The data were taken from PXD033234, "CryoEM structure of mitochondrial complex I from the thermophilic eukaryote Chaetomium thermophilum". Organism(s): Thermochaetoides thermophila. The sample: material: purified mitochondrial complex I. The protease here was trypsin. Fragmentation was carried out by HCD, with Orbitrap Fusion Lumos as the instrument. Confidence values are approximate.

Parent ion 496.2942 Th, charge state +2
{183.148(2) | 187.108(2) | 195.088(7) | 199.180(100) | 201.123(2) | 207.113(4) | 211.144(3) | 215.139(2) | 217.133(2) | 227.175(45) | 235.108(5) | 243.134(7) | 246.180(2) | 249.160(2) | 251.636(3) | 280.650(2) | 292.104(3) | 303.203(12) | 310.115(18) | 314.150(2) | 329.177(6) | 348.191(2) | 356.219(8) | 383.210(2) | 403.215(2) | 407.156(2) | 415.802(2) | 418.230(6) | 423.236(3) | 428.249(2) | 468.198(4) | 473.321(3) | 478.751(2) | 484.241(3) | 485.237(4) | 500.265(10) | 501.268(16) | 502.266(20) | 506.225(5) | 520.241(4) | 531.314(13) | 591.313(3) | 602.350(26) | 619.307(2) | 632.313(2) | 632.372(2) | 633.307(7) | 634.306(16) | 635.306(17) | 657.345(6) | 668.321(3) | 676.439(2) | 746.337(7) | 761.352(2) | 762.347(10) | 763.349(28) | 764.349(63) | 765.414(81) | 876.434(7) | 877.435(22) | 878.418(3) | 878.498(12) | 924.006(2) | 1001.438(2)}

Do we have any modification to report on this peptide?
Negative.

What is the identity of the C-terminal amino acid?
Lysine (K).

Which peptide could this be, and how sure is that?
  LLYAIDGVK (prob. 99%)

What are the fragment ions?
199.180	a2
207.113	internal-YA-CO
227.175	b2
235.108	internal-YA
246.180	y2
303.203	y3
348.191	internal-LYA
383.210	y7++
418.230	y4
531.314	y5
602.350	y6
765.414	y7
878.498	y8

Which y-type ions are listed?
y2, y3, y4, y5, y6, y7 and y8.

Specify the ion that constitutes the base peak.
The ion a2 gives the peak at m/z 199.180; it corresponds to the first 2 residues (LL), charge 1+, minus CO.

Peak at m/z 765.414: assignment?
The ion y7 accounts for m/z 765.414: the last 7 residues (YAIDGVK), charge 1+.

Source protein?
Senescence domain-containing protein (CTHT_0037910, G0S883, Chaetomium thermophilum), residues 10 to 18.